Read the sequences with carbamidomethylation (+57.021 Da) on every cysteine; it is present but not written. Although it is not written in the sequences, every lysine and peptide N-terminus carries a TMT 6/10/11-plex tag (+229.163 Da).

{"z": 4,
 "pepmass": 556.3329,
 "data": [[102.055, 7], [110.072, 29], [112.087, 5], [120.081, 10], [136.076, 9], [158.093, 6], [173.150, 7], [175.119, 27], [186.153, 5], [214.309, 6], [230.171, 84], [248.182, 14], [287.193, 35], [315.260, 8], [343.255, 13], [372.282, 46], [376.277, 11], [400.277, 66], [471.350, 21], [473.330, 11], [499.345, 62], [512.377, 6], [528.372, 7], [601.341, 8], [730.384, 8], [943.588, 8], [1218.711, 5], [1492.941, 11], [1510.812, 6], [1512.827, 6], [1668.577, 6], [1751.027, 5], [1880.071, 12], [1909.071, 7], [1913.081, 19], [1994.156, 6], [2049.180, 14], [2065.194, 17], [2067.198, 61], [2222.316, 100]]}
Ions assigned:
175.119  y1
1492.941  y10
1751.027  y12
1880.071  y13
343.255  b1
601.341  b3
730.384  b4
158.093  y1-NH3
315.260  a1
2222.316  p
102.055  immonium E
112.087  immonium R-NH3
120.081  immonium F
230.171  whole tag
Top candidate: IEEELGSKAKFAGR
Estimated probability: 0.90
Chemical formula: C91[13C]12H171N22[15N]3O28; Calculated mass: 2221.3039 Da; Error: -0.6 ppm; Share of listed intensity explained: 39%; Order not fixed by the main ion series: L5-G13

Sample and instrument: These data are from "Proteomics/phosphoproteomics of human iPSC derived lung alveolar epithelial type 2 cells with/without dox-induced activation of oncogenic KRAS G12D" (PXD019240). In terms of species, the sample is from Homo sapiens. Sample conditions: strain: iPSC line with NKX2-1 GFP and SFTPC tdTomato reporters; material: iPSC-derived alveolar epithelial type 2 cells; genotype: doxycycline-inducible KRAS G12D in AAVS1; extract: whole proteome; tmt mix: doxycycline vs vehicle. Cleavage enzyme: trypsin. Tandem mass spectra were obtained on Q Exactive HF-X. Charge deconvolution was applied to those fragments whose charge was readable.